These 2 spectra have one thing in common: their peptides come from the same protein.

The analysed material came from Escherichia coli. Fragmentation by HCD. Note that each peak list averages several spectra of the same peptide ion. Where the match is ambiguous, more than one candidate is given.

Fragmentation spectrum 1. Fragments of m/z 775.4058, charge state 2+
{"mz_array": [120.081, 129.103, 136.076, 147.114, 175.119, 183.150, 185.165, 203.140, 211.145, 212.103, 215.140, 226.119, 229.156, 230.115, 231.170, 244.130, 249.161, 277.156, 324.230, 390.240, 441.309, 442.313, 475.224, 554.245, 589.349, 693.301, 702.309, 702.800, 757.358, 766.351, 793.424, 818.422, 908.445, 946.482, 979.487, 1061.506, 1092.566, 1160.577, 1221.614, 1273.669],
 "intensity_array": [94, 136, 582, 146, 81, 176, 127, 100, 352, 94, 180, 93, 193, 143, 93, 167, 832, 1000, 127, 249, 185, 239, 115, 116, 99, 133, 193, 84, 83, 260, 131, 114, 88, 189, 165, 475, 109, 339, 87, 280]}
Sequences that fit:
  IYLVDQNDRVMAL | very high, 99%
Peaks accounted for: 136.08 -> imm(Y) | 203.14 -> y2 | 249.16 -> a2 | 277.16 -> b2 | 390.24 -> b3 | 589.35 -> y5 | 818.42 -> y7 | 946.48 -> y8 | 1061.51 -> y9 | 1160.58 -> y10 | 1273.67 -> y11

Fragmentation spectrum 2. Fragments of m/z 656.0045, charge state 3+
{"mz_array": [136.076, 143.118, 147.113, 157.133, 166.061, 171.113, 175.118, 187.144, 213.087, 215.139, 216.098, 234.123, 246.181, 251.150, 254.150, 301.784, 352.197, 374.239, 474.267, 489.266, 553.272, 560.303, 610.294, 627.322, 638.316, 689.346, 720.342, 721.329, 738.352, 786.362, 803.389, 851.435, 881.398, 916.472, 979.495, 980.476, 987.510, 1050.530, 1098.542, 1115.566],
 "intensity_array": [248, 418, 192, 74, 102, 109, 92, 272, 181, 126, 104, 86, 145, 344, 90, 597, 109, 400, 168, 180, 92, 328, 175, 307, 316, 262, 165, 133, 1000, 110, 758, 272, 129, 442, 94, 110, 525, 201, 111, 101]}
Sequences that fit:
  IHTSNGQLQALNEADGAVK | very high, 99%
Peaks accounted for: 143.12 -> internal-AV-CO | 147.11 -> y1 | 171.11 -> internal-AV | 246.18 -> y2 | 251.15 -> b2 | 352.20 -> b3 | 374.24 -> y4 | 489.27 -> y5 | 553.27 -> b5 | 560.30 -> y6 | 610.29 -> b6 | 689.35 -> y7 | 720.34 -> b7-H2O | 721.33 -> b7-NH3 | 738.35 -> b7 | 786.36 -> y8-NH3 | 803.39 -> y8 | 851.44 -> b8 | 916.47 -> y9 | 979.50 -> b9 | 987.51 -> y10 | 1050.53 -> b10 | 1098.54 -> y11-NH3 | 1115.57 -> y11

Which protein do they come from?
Outer membrane protein assembly factor BamB (bamB, P77774).

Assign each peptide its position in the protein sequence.
IHTSNGQLQALNEADGAVK (164-182), IYLVDQNDRVMAL (296-308).

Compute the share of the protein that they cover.
Coverage by residue: 32 of 392 (8%).